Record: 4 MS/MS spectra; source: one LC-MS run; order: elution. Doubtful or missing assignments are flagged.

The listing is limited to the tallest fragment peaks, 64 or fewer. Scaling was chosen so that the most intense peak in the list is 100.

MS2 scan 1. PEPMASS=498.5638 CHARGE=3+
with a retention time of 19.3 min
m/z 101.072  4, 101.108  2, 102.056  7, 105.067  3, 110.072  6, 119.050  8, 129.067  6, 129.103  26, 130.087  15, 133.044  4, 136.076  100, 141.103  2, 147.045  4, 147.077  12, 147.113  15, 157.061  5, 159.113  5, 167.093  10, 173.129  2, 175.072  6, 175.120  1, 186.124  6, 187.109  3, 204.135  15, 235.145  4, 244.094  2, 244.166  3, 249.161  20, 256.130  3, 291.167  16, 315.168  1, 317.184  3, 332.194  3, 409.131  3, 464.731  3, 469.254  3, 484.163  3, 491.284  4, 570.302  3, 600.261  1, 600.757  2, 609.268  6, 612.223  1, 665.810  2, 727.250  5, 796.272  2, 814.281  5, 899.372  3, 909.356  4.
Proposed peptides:
  YIC[+57.0215]EH[+57.0215]QDSISGK	0.55
  YIC[+57.0215]EHQD[+57.0215]SISGK	0.15
These differ only in where the modification sits.
Marked peaks for the first candidate:
m/z 101.072  4 Q immonium, 101.108  2 K immonium, 102.056  7 E immonium, 105.067  3 ?, 110.072  6 H immonium, 119.050  8 ?, 129.067  6 ?, 129.103  26 y1-18, 130.087  15 y1-17, 133.044  4 C(cam) immonium, 136.076  100 Y immonium, 141.103  2 ?, 147.045  4 ?, 147.077  12 ?, 147.113  15 y1, 157.061  5 ?, 159.113  5 ?, 167.093  10 ?, 173.129  2 ?, 175.072  6 ?, 175.120  1 ?, 186.124  6 y2-18, 187.109  3 y2-17, 204.135  15 y2, 235.145  4 ?, 244.094  2 internal QD, 244.166  3 ?, 249.161  20 a2, 256.130  3 ?, 291.167  16 y3, 315.168  1 ?, 317.184  3 ?, 332.194  3 ?, 409.131  3 ?, 464.731  3 y8(2+), 469.254  3 ?, 484.163  3 internal C[+57.0215]EH[+57.0215], 491.284  4 y5, 570.302  3 ?, 600.261  1 y10-18(2+), 600.757  2 y10-17(2+), 609.268  6 y10(2+), 612.223  1 internal C[+57.0215]EH[+57.0215]Q, 665.810  2 y11(2+), 727.250  5 ?, 796.272  2 ?, 814.281  5 ?, 899.372  3 ?, 909.356  4 ?.

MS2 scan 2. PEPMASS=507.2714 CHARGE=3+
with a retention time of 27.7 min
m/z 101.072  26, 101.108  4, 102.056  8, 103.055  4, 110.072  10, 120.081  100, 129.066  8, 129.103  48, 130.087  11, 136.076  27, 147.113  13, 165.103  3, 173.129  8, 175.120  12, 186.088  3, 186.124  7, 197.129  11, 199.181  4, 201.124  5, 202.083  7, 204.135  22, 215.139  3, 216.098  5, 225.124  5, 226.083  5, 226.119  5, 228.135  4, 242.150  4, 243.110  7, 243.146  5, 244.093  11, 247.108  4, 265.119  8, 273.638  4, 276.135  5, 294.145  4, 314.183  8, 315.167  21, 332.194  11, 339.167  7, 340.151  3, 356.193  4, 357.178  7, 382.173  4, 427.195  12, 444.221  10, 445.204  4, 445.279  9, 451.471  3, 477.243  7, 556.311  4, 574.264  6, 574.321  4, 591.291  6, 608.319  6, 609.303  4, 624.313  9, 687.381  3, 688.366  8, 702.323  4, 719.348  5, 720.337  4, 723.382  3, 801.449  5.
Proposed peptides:
  KNSNFQLNQ[+0.9840]LQGK	0.65
  KNSNFQLN[+0.9840]QLQGK	0.35
These differ only in where the modification sits.
Marked peaks for the first candidate:
m/z 101.072  26 Q immonium, 101.108  4 a1, 102.056  8 ?, 103.055  4 ?, 110.072  10 ?, 120.081  100 F immonium, 129.066  8 ?, 129.103  48 y1-18, 130.087  11 y1-17, 136.076  27 ?, 147.113  13 y1, 165.103  3 ?, 173.129  8 ?, 175.120  12 ?, 186.088  3 internal QG, 186.124  7 y2-18, 197.129  11 ?, 199.181  4 ?, 201.124  5 ?, 202.083  7 internal NS, 204.135  22 y2, 215.139  3 ?, 216.098  5 internal NQ[+0.9840]-28, 225.124  5 ?, 226.083  5 ?, 226.119  5 b2-17, 228.135  4 internal LN, 242.150  4 internal QL, 243.110  7 ?, 243.146  5 b2, 244.093  11 internal NQ[+0.9840], 247.108  4 ?, 265.119  8 ?, 273.638  4 ?, 276.135  5 internal FQ, 294.145  4 ?, 314.183  8 y3-18, 315.167  21 y3-17, 332.194  11 y3, 339.167  7 ?, 340.151  3 ?, 356.193  4 internal QLN, 357.178  7 internal LNQ[+0.9840], 382.173  4 ?, 427.195  12 b4-17, 444.221  10 b4, 445.204  4 ?, 445.279  9 y4, 451.471  3 ?, 477.243  7 ?, 556.311  4 ?, 574.264  6 b5-17, 574.321  4 y5, 591.291  6 b5, 608.319  6 ?, 609.303  4 ?, 624.313  9 ?, 687.381  3 ?, 688.366  8 y6, 702.323  4 b6-17, 719.348  5 b6, 720.337  4 ?, 723.382  3 ?, 801.449  5 y7.

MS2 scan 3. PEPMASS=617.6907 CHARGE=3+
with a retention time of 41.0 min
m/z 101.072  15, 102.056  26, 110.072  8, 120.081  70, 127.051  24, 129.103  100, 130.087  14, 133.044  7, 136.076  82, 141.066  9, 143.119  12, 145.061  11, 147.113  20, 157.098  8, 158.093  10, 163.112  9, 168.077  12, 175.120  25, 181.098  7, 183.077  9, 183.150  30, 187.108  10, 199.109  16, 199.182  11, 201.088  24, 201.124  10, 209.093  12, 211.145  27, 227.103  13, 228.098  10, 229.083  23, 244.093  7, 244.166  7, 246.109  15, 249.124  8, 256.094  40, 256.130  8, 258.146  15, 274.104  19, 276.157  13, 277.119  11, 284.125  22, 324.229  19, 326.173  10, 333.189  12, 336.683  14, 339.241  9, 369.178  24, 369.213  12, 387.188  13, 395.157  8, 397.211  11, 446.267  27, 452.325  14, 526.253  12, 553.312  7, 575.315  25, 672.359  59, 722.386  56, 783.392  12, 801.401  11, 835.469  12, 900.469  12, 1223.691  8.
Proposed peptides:
  [+57.0215]-DTIIKPLLVEPEGLEK	0.75
Marked peaks:
m/z 101.072  15 ?, 102.056  26 E immonium, 110.072  8 ?, 120.081  70 ?, 127.051  24 ?, 129.103  100 y1-18, 130.087  14 y1-17, 133.044  7 ?, 136.076  82 ?, 141.066  9 ?, 143.119  12 ?, 145.061  11 a1, 147.113  20 y1, 157.098  8 ?, 158.093  10 ?, 163.112  9 ?, 168.077  12 ?, 175.120  25 ?, 181.098  7 ?, 183.077  9 ?, 183.150  30 ?, 187.108  10 ?, 199.109  16 ?, 199.182  11 ?, 201.088  24 ?, 201.124  10 ?, 209.093  12 ?, 211.145  27 ?, 227.103  13 ?, 228.098  10 ?, 229.083  23 ?, 244.093  7 ?, 244.166  7 ?, 246.109  15 a2, 249.124  8 ?, 256.094  40 b2-18, 256.130  8 ?, 258.146  15 y2-18, 274.104  19 b2, 276.157  13 y2, 277.119  11 ?, 284.125  22 internal PEG, 324.229  19 internal PLL, 326.173  10 internal VEP, 333.189  12 ?, 336.683  14 y6(2+), 339.241  9 internal IKP, 369.178  24 b3-18, 369.213  12 ?, 387.188  13 b3, 395.157  8 ?, 397.211  11 internal PEGL, 446.267  27 y4, 452.325  14 internal IIKP, 526.253  12 internal PEGLE, 553.312  7 ?, 575.315  25 ?, 672.359  59 y6, 722.386  56 ?, 783.392  12 y7-18, 801.401  11 y7, 835.469  12 ?, 900.469  12 y8, 1223.691  8 y11.

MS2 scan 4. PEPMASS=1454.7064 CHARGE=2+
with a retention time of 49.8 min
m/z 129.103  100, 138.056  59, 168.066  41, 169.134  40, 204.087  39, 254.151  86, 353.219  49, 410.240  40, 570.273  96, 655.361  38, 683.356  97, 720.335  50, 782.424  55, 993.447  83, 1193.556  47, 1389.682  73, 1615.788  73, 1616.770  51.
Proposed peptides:
  [+57.0215]-VPVGC[+57.0215]LVSNYFPEPVTVSWNC[+57.0215]DALK	0.75
Marked peaks:
m/z 129.103  100 a1, 138.056  59 ?, 168.066  41 ?, 169.134  40 ?, 204.087  39 ?, 254.151  86 b2, 353.219  49 b3, 410.240  40 b4, 570.273  96 b5, 655.361  38 a6, 683.356  97 b6, 720.335  50 y6, 782.424  55 b7, 993.447  83 y8, 1193.556  47 y10, 1389.682  73 y12, 1615.788  73 y14, 1616.770  51 b14.

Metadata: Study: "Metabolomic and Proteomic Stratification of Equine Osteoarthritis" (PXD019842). Source species: Equus caballus. Proteolysis was carried out with trypsin. The measurements were made on Q Exactive.